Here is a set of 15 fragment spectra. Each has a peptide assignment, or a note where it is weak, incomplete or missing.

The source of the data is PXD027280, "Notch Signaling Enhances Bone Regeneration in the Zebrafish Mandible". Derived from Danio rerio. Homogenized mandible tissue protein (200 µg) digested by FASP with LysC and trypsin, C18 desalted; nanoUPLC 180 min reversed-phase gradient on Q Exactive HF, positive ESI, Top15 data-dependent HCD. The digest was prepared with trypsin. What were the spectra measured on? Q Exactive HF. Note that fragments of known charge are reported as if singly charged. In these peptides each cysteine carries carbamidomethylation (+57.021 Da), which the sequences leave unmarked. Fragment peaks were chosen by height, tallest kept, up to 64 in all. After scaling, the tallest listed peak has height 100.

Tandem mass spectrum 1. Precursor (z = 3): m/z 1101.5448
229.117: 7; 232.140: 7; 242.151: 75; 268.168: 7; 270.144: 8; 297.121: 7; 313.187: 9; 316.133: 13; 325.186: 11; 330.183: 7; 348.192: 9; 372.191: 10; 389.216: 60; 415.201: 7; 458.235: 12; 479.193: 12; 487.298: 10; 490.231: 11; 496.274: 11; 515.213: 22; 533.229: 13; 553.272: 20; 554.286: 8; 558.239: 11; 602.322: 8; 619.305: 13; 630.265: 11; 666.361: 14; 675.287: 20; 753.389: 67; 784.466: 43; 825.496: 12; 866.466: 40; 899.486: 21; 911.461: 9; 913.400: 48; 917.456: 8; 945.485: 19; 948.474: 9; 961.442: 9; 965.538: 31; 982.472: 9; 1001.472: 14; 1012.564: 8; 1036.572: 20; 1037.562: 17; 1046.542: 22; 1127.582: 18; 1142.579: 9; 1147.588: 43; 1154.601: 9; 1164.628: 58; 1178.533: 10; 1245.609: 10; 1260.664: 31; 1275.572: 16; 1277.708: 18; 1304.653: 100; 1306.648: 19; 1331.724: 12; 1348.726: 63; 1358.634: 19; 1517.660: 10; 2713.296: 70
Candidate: LQFLSPGILDINTSWVELTFNPWHCDAK at M+1, 0.55 / LQFLSPGILDIN(+0.98)TSWVELTFNPWHCDAK, 0.30
Deamidation and a 13C precursor both add about 1 Da.
Labelled peaks (top candidate):
- 630.265: y5
- 913.400: y7 +PW
- 1275.572: y10 +TFN
- 1517.660: y12 +EL
- 2713.296: y23
- 242.151: b2 +LQ
- 389.216: b3 +F
- 372.191: b3-NH3
- 330.183: FLS-H2O internal
- 348.192: FLS internal
- 496.274: PGILD internal

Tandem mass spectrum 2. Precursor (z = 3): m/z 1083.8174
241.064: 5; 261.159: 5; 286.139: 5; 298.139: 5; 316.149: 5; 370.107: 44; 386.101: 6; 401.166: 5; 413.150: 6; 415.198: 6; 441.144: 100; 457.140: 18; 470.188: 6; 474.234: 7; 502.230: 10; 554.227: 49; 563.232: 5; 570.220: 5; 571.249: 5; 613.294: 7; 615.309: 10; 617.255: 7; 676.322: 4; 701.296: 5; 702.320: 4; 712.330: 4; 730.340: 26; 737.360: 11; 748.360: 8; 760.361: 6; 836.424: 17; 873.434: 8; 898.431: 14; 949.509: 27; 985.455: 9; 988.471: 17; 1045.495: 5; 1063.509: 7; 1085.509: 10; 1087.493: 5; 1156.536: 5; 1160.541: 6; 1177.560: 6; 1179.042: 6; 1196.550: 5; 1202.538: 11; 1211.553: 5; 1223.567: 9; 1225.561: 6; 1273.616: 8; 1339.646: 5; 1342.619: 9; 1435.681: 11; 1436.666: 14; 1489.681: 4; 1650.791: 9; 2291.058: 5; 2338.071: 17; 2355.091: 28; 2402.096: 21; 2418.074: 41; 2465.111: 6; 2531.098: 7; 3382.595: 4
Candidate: IDGQQASM(+15.99)VTVQENVTHHFSCQSEGWTR at M+1, 0.35 / IDGQQASM(+15.99)VTVQEN(+0.98)VTHHFSCQSEGWTR, 0.10
Deamidation and a 13C precursor both add about 1 Da.
Labelled peaks (top candidate):
- 2402.096: y20
- 286.139: b3 +IDG
- 613.294: b6 +QQA
- 316.149: y5-NH3^2
- 2531.098: y21-H2O
- 1339.646: b13-CH4SO

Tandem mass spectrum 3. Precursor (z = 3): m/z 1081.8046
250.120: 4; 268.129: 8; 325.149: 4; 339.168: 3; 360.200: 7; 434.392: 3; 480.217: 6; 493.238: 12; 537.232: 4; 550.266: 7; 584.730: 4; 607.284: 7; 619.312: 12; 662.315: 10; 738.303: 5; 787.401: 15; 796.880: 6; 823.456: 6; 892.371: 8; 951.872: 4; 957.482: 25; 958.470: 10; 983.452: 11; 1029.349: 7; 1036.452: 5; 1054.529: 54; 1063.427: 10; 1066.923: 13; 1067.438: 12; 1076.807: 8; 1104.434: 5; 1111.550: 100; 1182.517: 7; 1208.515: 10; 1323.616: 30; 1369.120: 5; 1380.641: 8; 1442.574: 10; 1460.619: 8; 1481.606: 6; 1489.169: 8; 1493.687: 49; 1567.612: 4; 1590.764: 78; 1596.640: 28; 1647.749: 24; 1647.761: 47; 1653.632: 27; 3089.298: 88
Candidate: no confident match

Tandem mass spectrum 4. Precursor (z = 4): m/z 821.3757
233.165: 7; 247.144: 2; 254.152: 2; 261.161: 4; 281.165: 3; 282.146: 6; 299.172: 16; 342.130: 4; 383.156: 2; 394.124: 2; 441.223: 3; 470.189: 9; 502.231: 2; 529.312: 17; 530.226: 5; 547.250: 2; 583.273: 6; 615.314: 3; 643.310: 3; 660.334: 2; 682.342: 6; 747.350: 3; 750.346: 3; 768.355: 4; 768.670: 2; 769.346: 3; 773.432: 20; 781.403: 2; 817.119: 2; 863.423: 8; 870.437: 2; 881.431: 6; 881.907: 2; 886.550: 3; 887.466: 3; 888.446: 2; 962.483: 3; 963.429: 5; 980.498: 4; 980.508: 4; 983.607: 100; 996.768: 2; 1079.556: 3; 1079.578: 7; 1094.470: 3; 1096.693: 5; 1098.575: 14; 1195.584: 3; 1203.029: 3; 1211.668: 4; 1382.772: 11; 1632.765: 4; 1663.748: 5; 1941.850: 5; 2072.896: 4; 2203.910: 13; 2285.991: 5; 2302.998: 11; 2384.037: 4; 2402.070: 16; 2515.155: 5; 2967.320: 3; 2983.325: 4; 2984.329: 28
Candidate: QGIPDEQIVVMMYDDIANNPNNPFPGSIR and a calcium ion in place of two protons (+37.947 Da), position not fixed by the fragments, 0.40
Labelled peaks:
- 529.312: y5
- 773.432: y7 +PF
- 1098.575: y10 +PNN
- 1663.748: y15
- 1941.850: y17 +YD
- 2072.896: y18 +M
- 2203.910: y19 +M
- 2302.998: y20 +V
- 2402.070: y21 +V
- 2515.155: y22 +I
- 2984.329: y26
- 299.172: b3 +QGI
- 768.355: b7
- 881.431: b8 +I
- 980.508: b9 +V
- 1079.578: b10 +V
- 1195.584: y11-NH3
- 2285.991: y20-NH3
- 2384.037: y21-H2O
- 2967.320: y26-NH3
- 281.165: b3-H2O
- 282.146: b3-NH3
- 750.346: b7-H2O
- 863.423: b8-H2O
- 817.119: p-NH3^4
- 342.130: PDE internal
- 470.189: PDEQ internal
- 583.273: PDEQI internal
- 682.342: PDEQIV internal

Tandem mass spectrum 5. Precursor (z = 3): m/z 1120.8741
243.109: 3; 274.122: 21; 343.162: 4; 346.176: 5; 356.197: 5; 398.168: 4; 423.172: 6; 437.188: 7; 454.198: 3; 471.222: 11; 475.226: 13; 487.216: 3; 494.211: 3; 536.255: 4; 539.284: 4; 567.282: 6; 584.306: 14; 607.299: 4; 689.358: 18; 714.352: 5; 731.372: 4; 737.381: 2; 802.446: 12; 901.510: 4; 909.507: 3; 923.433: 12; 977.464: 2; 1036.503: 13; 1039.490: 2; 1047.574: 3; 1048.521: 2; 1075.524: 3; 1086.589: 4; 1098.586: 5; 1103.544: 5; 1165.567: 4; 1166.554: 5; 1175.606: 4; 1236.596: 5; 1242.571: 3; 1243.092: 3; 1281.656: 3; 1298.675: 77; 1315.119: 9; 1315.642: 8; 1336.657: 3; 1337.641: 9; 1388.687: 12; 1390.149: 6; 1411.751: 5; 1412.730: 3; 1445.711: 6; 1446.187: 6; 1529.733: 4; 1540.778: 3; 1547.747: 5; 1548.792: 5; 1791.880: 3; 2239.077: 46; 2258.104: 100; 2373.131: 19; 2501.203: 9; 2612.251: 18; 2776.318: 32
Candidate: DLNQLFQQDPSSRPGEPLTAELTEENFQR at M+1, 0.99
Molecular formula: C144H223N41O52
Cleavages seen: 14 of 28
Stretches of unproven order: D1-N3, P10-R13, P14-E16, P17-L18, T23-R29
Labelled peaks:
- 923.433: y7
- 1036.503: y8 +L
- 1165.567: y9 +E
- 1236.596: y10 +A
- 1337.641: y11 +T
- 1547.747: y13 +PL
- 2258.104: y20
- 2373.131: y21 +D
- 2501.203: y22 +Q
- 1315.119: y23^2 +Q
- 2776.318: y24 +F
- 1388.687: y24^2
- 343.162: b3 +DLN
- 471.222: b4 +Q
- 584.306: b5 +L
- 731.372: b6 +F
- 1529.733: b13
- 1242.571: y22-NH3^2
- 2612.251: y23-NH3
- 454.198: b4-NH3
- 567.282: b5-NH3
- 714.352: b6-NH3
- 1390.149: b25-NH3^2
- 243.109: NQ internal

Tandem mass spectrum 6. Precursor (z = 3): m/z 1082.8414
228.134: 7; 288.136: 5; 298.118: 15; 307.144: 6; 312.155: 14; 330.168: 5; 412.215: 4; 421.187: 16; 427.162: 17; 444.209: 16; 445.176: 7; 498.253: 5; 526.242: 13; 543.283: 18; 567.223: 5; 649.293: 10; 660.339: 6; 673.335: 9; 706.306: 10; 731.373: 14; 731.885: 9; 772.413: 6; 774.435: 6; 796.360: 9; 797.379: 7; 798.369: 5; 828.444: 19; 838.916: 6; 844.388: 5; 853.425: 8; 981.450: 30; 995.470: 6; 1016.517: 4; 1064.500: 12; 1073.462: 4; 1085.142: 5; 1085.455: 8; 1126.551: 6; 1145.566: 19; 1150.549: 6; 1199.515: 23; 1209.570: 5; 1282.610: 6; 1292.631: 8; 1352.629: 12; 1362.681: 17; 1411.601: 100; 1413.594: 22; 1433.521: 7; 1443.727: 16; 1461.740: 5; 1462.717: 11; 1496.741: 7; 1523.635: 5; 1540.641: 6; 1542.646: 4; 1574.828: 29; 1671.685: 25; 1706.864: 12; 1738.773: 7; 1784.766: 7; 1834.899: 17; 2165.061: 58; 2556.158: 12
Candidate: DTINVFPHISHTVIMEPDSMGQFEVNCK at M+1, 0.99
Molecular formula: C141H217N37O45S3
Cleavages seen: 15 of 27
Stretches of unproven order: D1-I3, P7-T12, P17-D18, S19-M20, G21-Q22, E24-V25, C27-K28
Labelled peaks:
- 307.144: y2 +CK
- 421.187: y3 +N
- 649.293: y5 +EV
- 796.360: y6 +F
- 981.450: y8 +GQ
- 1199.515: y10 +SM
- 1411.601: y12 +PD
- 706.306: y12^2
- 1540.641: y13 +E
- 1671.685: y14 +M
- 1784.766: y15 +I
- 2556.158: y22
- 330.168: b3 +DTI
- 444.209: b4 +N
- 543.283: b5 +V
- 1362.681: b12
- 1461.740: b13 +V
- 731.373: b13^2
- 1574.828: b14 +I
- 853.425: b15^2 +M
- 1834.899: b16 +E
- 1523.635: y13-NH3
- 312.155: b3-H2O
- 526.242: b5-NH3
- 673.335: b12-NH3^2
- 1443.727: b13-H2O
- 228.134: IN internal

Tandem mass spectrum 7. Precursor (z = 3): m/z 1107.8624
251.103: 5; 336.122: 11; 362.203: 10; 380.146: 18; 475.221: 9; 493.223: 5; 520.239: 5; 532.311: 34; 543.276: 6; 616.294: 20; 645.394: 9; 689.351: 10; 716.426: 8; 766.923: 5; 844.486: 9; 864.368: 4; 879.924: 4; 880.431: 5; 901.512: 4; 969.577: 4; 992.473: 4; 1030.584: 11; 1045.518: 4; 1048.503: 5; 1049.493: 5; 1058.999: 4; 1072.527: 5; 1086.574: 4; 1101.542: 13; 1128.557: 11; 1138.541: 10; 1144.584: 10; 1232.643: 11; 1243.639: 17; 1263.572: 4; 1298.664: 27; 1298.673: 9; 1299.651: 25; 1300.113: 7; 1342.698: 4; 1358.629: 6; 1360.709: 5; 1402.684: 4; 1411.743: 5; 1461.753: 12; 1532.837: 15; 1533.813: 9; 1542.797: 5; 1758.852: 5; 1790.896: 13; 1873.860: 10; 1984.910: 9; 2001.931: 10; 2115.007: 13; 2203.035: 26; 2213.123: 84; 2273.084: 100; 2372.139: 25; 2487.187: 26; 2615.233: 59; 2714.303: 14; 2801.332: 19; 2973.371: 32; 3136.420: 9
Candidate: LAYGDSVENVASLQDCHTQSDSVQALGLNTK at M+1, 0.99
Molecular formula: C138H222N40O53S
Cleavages seen: 21 of 30
Stretches of unproven order: L1-A2, G4-D5, E8-N9, C16-H17, S20-D21, S22-V23, G27-L28, N29-K31
Labelled peaks:
- 362.203: y3 +NTK
- 532.311: y5 +GL
- 645.394: y6 +L
- 716.426: y7 +A
- 844.486: y8 +Q
- 1030.584: y10 +SV
- 1232.643: y12 +SD
- 1360.709: y13 +Q
- 1461.753: y14 +T
- 1758.852: y16 +CH
- 879.924: y16^2
- 1873.860: y17 +D
- 2001.931: y18 +Q
- 2115.007: y19 +L
- 1101.542: y20^2 +S
- 2273.084: y21 +A
- 2372.139: y22 +V
- 2615.233: y24 +EN
- 2714.303: y25 +V
- 2801.332: y26 +S
- 2973.371: y28 +GD
- 3136.420: y29 +Y
- 520.239: b5
- 1048.503: b10
- 1342.698: y13-H2O
- 1984.910: y18-NH3
- 992.473: y18-H2O^2
- 1049.493: y19-NH3^2
- 880.431: y16^2 13C

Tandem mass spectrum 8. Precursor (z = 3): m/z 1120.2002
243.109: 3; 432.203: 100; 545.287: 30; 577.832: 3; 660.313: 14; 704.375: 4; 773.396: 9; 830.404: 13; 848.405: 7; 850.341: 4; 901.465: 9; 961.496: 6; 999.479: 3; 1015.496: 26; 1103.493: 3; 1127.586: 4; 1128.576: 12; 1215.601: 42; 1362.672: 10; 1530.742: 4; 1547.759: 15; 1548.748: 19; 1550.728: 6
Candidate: ELGFSSNLLCSSCELLGQFSLNQLDLPCR at M+1, 0.85
Molecular formula: C143H229N39O48S3
Cleavages seen: 12 of 28
Stretches of unproven order: E1-L8, C10-L16, G17-Q18, P27-R29
Labelled peaks:
- 432.203: y3 +PCR
- 545.287: y4 +L
- 660.313: y5 +D
- 773.396: y6 +L
- 901.465: y7 +Q
- 1015.496: y8 +N
- 1128.576: y9 +L
- 1215.601: y10 +S
- 1362.672: y11 +F
- 1547.759: y13 +GQ
- 848.405: b8
- 961.496: b9 +L
- 1530.742: y13-NH3
- 830.404: b8-H2O
- 243.109: NQ internal

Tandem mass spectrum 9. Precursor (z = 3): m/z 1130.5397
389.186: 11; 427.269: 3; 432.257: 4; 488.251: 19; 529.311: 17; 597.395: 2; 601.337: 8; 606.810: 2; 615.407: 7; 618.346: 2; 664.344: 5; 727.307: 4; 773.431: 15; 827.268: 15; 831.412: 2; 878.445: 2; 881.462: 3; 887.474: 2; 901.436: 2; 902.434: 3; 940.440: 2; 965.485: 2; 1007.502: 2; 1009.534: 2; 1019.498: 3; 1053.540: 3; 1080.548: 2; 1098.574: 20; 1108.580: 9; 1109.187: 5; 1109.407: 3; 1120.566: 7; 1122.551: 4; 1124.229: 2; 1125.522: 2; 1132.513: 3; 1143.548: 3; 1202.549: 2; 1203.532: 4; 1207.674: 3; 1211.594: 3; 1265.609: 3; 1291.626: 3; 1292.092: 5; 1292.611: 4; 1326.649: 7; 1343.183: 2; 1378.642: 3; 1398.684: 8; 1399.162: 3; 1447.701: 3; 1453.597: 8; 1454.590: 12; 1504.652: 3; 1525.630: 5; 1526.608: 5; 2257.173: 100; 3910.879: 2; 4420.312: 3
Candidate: KQGIPDEQIVVM(+15.99)MYDDIAN(+0.98)NPNNPFPGSIR, 0.60 / KQGIPDEQIVVM(+15.99)MYDDIANNPNNPFPGSIR at M+1, 0.15 / KQGIPDEQIVVMM(+15.99)YDDIANNPNNPFPGSIR at M+1, 0.10 / KQGIPDEQIVVM(+15.99)MYDDIANN(+0.98)PNNPFPGSIR, 0.05
Labelled peaks (top candidate):
- 432.257: y4
- 529.311: y5 +P
- 773.431: y7 +PF
- 887.474: y8 +N
- 1098.574: y10 +PN
- 606.810: y11^2 +N
- 1398.684: y13 +AN(+0.98)
- 427.269: b4
- 1009.534: b9
- 1207.674: b11 +VV
- 1080.548: y10-H2O
- 1132.513: y20-H2O^2
- 878.445: b8-H2O
- 389.186: FPGS internal

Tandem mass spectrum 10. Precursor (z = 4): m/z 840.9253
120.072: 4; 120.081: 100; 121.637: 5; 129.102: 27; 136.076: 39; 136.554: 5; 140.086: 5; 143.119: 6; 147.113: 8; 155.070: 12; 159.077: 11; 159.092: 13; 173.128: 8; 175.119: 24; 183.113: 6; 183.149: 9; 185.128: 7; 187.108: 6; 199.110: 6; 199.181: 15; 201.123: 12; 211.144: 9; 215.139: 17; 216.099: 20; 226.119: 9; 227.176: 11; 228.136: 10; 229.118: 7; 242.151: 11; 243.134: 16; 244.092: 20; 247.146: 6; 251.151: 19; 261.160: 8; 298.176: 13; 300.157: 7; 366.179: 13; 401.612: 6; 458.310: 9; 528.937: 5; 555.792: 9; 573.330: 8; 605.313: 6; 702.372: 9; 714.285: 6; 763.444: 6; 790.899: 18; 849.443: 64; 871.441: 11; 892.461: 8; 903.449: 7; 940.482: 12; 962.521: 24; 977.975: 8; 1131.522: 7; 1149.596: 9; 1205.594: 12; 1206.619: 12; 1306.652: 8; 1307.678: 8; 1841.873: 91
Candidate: LHDSISEEGVHYLVFDLVTGGELFEDIVAR at M+1, 0.90
Molecular formula: C152H231N37O49
Cleavages seen: 13 of 29
Stretches of unproven order: L1-H2, S4-L13, V14-D16, G20-E22, I27-A29
Labelled peaks:
- 175.119: y1 +R
- 458.310: y4 +IVA
- 573.330: y5 +D
- 702.372: y6 +E
- 849.443: y7 +F
- 962.521: y8 +L
- 1205.594: y11 +GGE
- 1306.652: y12 +T
- 940.482: y17^2
- 251.151: b2 +LH
- 366.179: b3 +D
- 1841.873: b16
- 977.975: b17^2 +L
- 159.077: TG internal
- 173.128: SI-CO internal
- 183.113: SI-H2O internal
- 201.123: SI internal
- 215.139: EL-CO internal
- 216.099: TGG internal
- 229.118: DL internal
- 243.134: EL internal
- 244.092: GGE internal
- 261.160: LF internal
- 120.081: Imm-F
- 136.076: Imm-Y

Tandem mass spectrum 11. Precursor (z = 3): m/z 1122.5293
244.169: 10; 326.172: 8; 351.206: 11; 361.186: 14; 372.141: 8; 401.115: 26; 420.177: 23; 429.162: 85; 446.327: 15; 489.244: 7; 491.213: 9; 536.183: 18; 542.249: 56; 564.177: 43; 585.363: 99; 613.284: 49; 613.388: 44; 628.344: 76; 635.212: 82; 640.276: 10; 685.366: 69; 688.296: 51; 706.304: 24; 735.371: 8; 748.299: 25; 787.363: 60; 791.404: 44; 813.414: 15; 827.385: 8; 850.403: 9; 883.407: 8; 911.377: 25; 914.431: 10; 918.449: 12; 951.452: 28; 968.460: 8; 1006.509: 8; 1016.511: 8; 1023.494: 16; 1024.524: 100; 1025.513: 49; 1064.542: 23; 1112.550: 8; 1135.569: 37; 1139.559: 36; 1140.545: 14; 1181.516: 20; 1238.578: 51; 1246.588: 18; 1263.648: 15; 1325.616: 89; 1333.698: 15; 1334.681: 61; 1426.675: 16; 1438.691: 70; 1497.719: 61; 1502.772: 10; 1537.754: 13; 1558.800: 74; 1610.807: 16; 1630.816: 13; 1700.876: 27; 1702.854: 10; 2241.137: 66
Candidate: ALGALVDNCAPGLCPDWQTWDPNQPVENAR at M+1, 0.70 / ALGALVDN(+0.98)CAPGLCPDWQTWDPNQPVENAR, 0.15
Deamidation and a 13C precursor both add about 1 Da.
Labelled peaks (top candidate):
- 489.244: y4
- 685.366: y6 +PV
- 813.414: y7 +Q
- 1024.524: y9 +PN
- 1325.616: y11 +WD
- 1426.675: y12 +T
- 914.431: b9
- 1139.559: b12 +APG
- 1006.509: y9-H2O
- 968.460: b10-NH3

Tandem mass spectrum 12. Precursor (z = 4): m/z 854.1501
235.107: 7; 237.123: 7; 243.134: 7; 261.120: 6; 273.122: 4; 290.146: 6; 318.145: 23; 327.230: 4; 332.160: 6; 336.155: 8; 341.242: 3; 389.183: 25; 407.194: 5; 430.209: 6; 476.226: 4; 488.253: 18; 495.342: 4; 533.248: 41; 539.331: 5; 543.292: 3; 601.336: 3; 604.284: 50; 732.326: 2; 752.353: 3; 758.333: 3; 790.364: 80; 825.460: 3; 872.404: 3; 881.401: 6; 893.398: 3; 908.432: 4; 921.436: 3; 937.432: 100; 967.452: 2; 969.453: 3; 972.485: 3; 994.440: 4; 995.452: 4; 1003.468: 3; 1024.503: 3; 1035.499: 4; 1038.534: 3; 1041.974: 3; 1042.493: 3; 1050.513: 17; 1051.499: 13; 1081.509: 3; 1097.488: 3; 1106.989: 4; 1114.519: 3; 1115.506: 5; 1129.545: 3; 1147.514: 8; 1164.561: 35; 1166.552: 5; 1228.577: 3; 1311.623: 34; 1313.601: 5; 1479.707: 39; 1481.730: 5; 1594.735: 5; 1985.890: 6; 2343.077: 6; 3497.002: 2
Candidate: none found

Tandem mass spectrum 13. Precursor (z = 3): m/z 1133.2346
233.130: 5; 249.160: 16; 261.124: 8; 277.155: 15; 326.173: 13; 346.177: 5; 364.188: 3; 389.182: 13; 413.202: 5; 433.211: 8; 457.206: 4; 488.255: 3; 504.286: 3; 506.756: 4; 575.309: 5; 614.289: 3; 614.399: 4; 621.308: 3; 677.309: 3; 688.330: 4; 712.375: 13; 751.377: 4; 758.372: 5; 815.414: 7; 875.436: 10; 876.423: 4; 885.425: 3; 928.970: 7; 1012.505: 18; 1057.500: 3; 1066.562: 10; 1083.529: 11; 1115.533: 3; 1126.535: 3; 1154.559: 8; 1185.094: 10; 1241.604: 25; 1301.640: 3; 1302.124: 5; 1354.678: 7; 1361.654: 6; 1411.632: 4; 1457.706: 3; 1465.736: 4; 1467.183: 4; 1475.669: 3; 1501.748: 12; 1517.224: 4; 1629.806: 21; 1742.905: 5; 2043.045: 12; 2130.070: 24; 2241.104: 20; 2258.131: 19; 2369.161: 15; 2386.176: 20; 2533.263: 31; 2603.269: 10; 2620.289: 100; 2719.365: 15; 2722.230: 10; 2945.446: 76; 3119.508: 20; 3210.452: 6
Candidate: LYSSPEVSFQQSSVNLGAFISAAHYHASIER at M+2, 0.99
Molecular formula: C152H227N41O48
Cleavages seen: 23 of 30
Stretches of unproven order: L1-Y2, P5-E6, S13-V14, G17-A18, S28-R31
Labelled peaks:
- 504.286: y4
- 575.309: y5 +A
- 712.375: y6 +H
- 875.436: y7 +Y
- 1012.505: y8 +H
- 506.756: y8^2
- 1083.529: y9 +A
- 1154.559: y10 +A
- 1241.604: y11 +S
- 621.308: y11^2
- 1354.678: y12 +I
- 1501.748: y13 +F
- 751.377: y13^2
- 1629.806: y15 +GA
- 815.414: y15^2
- 1742.905: y16 +L
- 928.970: y17^2 +N
- 2043.045: y19 +SV
- 2130.070: y20 +S
- 2258.131: y21 +Q
- 2386.176: y22 +Q
- 2533.263: y23 +F
- 2620.289: y24 +S
- 2719.365: y25 +V
- 2945.446: y27 +PE
- 3119.508: y29 +SS
- 277.155: b2 +LY
- 364.188: b3 +S
- 677.309: b6 +SPE
- 2241.104: y21-NH3
- 2369.161: y22-NH3
- 1185.094: y22-NH3^2
- 2603.269: y24-NH3
- 1301.640: y24-H2O^2
- 1302.124: y24-NH3^2
- 346.177: b3-H2O
- 433.211: b4-H2O
- 758.372: b7-H2O
- 249.160: a2
- 1126.535: p-H2O^3
- 326.173: PEV internal
- 413.202: SPEV internal
- 688.330: PEVSFQ internal

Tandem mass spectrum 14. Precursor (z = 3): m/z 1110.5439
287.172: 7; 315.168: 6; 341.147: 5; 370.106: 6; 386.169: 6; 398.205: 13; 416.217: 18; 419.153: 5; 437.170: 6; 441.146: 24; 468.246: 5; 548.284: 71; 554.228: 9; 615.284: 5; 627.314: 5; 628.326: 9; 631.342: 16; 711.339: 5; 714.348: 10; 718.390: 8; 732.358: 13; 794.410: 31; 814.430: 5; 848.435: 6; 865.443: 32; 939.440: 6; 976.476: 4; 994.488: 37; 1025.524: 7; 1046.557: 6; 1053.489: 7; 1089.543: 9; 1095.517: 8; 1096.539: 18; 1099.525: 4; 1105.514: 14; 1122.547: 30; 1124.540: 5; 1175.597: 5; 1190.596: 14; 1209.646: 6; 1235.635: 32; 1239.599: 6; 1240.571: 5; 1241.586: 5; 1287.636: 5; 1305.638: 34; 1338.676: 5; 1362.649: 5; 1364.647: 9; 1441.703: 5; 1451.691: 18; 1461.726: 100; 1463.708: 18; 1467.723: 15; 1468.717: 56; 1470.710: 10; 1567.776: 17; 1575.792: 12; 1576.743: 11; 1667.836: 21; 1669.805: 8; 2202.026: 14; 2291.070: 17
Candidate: SAGVTPITSPNALEGDLEN(+0.98)PELQEAYNEQLK at M+1, 0.50 / SAGVTPITSPNALEGDLENPELQEAYNEQLK at M+2, 0.40
Deamidation and a 13C precursor both add about 1 Da.
Labelled peaks (top candidate):
- 631.342: y5
- 794.410: y6 +Y
- 865.443: y7 +A
- 994.488: y8 +E
- 1122.547: y9 +Q
- 1235.635: y10 +L
- 1364.647: y11 +E
- 1461.726: y12 +P
- 1576.743: y13 +N(+0.98)
- 315.168: b4
- 416.217: b5 +T
- 814.430: b9
- 1025.524: b11 +PN
- 1209.646: b13 +AL
- 1338.676: b14 +E
- 976.476: y8-H2O
- 1105.514: y9-NH3
- 398.205: b5-H2O
- 287.172: a4
- 468.246: PELQ internal

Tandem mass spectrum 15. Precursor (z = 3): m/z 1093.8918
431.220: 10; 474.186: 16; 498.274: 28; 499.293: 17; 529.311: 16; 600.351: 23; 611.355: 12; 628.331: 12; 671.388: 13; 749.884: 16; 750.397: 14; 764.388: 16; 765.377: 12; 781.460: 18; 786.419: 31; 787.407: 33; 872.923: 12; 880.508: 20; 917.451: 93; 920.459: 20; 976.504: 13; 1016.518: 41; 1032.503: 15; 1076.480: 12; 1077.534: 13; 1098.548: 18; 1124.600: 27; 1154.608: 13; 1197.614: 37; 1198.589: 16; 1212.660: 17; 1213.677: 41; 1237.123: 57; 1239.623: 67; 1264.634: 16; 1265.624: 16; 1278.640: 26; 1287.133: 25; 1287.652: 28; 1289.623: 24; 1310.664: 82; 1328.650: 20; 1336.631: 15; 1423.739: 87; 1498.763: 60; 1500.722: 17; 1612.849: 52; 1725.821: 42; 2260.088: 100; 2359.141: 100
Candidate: RTGPAATTLNDVMQAESIIADN(+0.98)EVAVIGFFK, 0.85
Molecular formula: C144H231N37O48S
Precursor error: +1.3 ppm
Cleavages seen: 11 of 30
Stretches of unproven order: R1-D11, Q14-A15, E16-I18, N22-V24, A25-V26, G28-K31
Labelled peaks:
- 498.274: y4
- 611.355: y5 +I
- 781.460: y7 +AV
- 1124.600: y10 +N(+0.98)EV
- 1239.623: y11 +D
- 1310.664: y12 +A
- 1423.739: y13 +I
- 976.504: y18^2
- 1098.548: b11
- 1197.614: b12 +V
- 1328.650: b13 +M
- 764.388: b15^2 +QA
- 1725.821: b17-H2O
- 920.459: b18-NH3^2